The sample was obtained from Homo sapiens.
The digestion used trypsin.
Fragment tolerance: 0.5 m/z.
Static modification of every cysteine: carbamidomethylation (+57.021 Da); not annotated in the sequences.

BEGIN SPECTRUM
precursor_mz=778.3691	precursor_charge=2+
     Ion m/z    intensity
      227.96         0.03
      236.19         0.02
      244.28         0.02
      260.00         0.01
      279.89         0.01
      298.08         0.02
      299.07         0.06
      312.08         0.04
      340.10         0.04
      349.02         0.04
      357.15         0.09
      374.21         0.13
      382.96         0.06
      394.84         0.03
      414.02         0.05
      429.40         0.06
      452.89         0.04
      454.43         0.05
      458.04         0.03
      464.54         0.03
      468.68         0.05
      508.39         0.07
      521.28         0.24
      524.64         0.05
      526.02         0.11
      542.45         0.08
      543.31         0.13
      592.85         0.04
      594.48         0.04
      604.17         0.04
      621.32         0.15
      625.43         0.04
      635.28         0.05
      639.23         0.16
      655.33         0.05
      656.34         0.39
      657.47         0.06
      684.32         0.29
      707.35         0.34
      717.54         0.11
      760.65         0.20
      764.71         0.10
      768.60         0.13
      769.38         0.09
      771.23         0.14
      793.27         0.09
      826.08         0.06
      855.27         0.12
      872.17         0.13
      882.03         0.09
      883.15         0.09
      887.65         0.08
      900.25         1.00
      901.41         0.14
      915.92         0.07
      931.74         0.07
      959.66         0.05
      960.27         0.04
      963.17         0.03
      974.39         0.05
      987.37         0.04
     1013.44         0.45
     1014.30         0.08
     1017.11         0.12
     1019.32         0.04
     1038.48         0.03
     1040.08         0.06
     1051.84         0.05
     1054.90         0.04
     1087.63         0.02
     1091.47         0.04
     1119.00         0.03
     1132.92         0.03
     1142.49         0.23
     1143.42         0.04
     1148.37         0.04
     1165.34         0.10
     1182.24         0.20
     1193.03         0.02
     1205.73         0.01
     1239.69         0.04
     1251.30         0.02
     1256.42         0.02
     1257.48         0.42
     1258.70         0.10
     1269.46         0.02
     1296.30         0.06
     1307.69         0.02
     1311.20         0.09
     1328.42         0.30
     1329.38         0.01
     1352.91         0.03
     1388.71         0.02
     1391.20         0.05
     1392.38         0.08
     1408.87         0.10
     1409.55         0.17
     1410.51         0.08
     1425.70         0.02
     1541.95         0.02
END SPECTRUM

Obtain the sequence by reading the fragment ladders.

Precursor m/z = 778.3691, charge = 2+, neutral mass = 1554.724 Da.

Series: y; read from: C-terminus; start: water plus a proton (19.018):
y2 260.00: +240.98 = a gap that may be K/Q + L/I (this step gives no order)
y3 374.21: +114.21 = N
y4 521.28: +147.07 = a gap consistent with F, or M(+15.99)
y5 684.32: +163.04 = Y
y6 771.23: +86.91 = S
y7 900.25: +129.02 = E
y8 1013.44: +113.19 = L/I
y9 1142.49: +129.05 = E
y10 1257.48: +114.99 = D
y11 1328.42: +70.94 = A
Mass difference, last y ion to MH+: 227.31 = a gap that may be A + R, or K/Q + V, or L/I + N (this step gives no order)

b ions: N-terminus first, starting mass one proton (1.007):
b2 227.96: +226.95 = a gap that may be A + R, or K/Q + V, or L/I + N (this step gives no order)
b3 299.07: +71.11 = A
b4 414.02: +114.95 = D
b5 543.31: +129.29 = E
b6 656.34: +113.03 = L/I
b8 872.17: +215.83 = a gap that may be D + T, or E + S (this step gives no order)
b10 1182.24: +310.07 = a gap that may be F + Y, or M(+15.99) + Y (this step gives no order)
b11 1296.30: +114.06 = N
b12 1409.55: +113.25 = L/I
MH+ - H2O - last b ion: 128.17 = K/Q

Sequence with mass gaps: {226.95}ADELESY{147.07}NL(K/Q). L = Leu or Ile.

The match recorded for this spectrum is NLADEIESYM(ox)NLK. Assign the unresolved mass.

- NL: calculated 227.127, observed 226.95
- M(ox): calculated 147.035, observed 147.07
Its calculated mass is 1554.724 Da, and the precursor gives 1554.724.

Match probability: 0.99
Peak annotations: b2 227.96 | y2 260.00 | b3 299.07 | y3-NH3 357.15 | y3 374.21 | b4 414.02 | y4 521.28 | b5-NH3 526.02 | b5 543.31 | b6-NH3 639.23 | b6 656.34 | b6 13C 657.47 | y5 684.32 | y6 771.23 | b8-NH3 855.27 | b8 872.17 | y7 900.25 | y7 13C 901.41 | y8 1013.44 | y8 13C 1014.30 | y9 1142.49 | y9 13C 1143.42 | b10-NH3 1165.34 | b10 1182.24 | y10 1257.48 | b11 1296.30 | y11 1328.42 | y11 13C 1329.38 | b12 1409.55 | b12 13C 1410.51